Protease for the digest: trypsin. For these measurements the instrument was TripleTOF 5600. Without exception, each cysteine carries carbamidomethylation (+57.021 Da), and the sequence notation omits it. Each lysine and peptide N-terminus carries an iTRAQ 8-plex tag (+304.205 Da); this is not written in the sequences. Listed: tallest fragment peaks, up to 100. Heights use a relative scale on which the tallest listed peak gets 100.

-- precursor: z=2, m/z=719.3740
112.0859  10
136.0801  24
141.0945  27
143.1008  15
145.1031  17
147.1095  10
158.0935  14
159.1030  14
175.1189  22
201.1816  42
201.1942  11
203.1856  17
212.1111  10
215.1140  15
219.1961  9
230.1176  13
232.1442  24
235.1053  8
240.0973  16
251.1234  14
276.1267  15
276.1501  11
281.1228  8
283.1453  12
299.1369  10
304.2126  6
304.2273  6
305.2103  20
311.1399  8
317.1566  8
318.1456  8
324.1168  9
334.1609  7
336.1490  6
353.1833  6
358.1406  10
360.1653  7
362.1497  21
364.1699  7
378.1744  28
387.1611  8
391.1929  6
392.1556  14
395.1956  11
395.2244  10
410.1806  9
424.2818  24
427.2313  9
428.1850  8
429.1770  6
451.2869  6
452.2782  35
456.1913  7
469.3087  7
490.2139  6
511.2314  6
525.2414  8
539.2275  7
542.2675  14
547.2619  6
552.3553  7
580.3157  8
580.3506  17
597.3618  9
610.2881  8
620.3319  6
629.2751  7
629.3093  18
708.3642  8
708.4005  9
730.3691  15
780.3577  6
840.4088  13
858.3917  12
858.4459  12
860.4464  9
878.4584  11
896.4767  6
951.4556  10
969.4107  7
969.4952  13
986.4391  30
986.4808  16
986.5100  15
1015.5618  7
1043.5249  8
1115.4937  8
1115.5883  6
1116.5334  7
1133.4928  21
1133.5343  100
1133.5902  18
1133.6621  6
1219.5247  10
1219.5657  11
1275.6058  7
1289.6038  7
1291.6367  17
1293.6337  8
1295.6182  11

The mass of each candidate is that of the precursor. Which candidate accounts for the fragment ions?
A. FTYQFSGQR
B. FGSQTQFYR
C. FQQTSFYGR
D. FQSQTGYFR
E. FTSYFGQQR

Answer C: FQQTSFYGR. Matches (b and y ions) = 3 for A, 3 for B, 9 for C, 6 for D and 3 for E.

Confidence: 99%
Annotation:
- imm(R-NH3), 112.0859
- y1-NH3, 158.0935
- y1, 175.1189
- y2-NH3, 215.1140
- y2, 232.1442
- y3-NH3, 378.1744
- a1, 424.2818
- b1, 452.2782
- y4-NH3, 525.2414
- y4, 542.2675
- a2, 552.3553
- b2, 580.3506
- y5, 629.3093
- b3, 708.4005
- y7-H2O, 840.4088
- b5-H2O, 878.4584
- b5, 896.4767
- y8, 986.4808